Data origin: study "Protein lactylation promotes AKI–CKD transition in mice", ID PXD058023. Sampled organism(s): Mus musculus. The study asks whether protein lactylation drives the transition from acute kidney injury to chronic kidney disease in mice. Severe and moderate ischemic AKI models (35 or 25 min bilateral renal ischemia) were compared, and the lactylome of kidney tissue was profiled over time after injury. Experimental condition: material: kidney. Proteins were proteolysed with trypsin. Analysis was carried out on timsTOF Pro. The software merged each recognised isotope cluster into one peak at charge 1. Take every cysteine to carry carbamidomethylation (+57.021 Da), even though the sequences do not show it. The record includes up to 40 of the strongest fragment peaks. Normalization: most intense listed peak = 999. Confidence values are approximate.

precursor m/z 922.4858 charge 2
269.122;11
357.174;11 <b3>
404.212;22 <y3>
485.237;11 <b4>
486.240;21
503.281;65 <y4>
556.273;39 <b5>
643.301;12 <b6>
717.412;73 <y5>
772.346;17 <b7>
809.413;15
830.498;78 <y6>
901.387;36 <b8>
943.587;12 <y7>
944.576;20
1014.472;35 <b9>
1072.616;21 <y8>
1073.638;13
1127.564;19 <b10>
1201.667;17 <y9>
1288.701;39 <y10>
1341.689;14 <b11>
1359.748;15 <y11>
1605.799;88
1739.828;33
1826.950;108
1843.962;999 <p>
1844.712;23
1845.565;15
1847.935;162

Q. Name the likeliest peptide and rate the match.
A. LNEQASEEILK[hydroxyisobutyryl]VEQK
Reliability: probable
Alternative assignments: -

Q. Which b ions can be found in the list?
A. b3, b4, b5, b6, b7, b8, b9, b10 and b11.

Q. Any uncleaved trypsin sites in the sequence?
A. The peptide contains none.